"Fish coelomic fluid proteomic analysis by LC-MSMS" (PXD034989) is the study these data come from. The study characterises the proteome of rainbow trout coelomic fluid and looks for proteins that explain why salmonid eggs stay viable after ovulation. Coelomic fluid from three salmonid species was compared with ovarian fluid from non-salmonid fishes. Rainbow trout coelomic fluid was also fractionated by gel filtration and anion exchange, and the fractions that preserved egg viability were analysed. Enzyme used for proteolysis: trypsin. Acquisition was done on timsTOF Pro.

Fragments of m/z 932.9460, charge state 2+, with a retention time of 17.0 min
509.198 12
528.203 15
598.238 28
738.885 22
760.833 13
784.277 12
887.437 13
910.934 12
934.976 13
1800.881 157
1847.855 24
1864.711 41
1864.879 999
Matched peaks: 598.238 -> b(6)+, 760.833 -> b(13)++, 509.198 -> b(5)-H2O+, 1864.879 -> prec+
Top candidate: AC[+57.0215]GTHAPYM[+15.9949]RPVYPTK
Confidence: 60%
Alternative assignments: something unlisted (40%)
Observed mass: 1863.877 Da